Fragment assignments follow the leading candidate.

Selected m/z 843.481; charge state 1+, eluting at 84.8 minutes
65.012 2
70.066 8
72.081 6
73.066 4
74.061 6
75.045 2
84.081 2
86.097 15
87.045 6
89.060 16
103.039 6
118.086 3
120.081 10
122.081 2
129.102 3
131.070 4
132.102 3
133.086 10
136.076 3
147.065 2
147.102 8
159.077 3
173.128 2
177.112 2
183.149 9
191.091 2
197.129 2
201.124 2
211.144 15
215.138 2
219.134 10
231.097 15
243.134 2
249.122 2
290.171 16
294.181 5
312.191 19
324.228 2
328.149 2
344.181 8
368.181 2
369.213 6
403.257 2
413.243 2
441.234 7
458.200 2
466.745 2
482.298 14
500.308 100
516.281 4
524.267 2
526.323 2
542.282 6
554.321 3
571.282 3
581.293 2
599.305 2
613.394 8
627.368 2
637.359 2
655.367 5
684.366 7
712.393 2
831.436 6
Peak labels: immonium P = 70.066, a1 = 74.061, immonium L/I = 86.097, y1 = 132.102, int(TG) = 159.077, int(IP-CO) = 183.149, int(LT-H2O) = 197.129, int(IP) = 211.144, int(LT) = 215.138, b2 = 231.097, int(EI) = 243.134, y3 = 290.171, int(PLT-H2O) = 294.181, int(PLT) = 312.191, int(IPL) = 324.228, b3 = 344.181, int(PLTG) = 369.213, y4 = 403.257, a4 = 413.243, b4 = 441.234, y5-H2O = 482.298, y5 = 500.308, a5 = 526.323, b5 = 554.321, y6 = 613.394, a6 = 627.368, b6-H2O = 637.359, b6 = 655.367, b7 = 712.393
Assignment: TEIPLTGL 98%
Calculated monoisotopic mass: 842.4749 Da | Intensity explained: 66% | Bonds covered: 6 of 7 | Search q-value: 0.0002

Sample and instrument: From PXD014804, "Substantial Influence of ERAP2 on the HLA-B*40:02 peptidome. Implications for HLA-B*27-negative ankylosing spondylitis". The sample was taken from Homo sapiens. Sample details: strain: HMy2.C1R transfected with HLA-B*40:02; material: B lymphoblastoid cells; extract: HLA class I-bound peptides (W6/32 immunoaffinity, acid elution). There was no protease digestion in this experiment. Instrument: Q Exactive, HCD.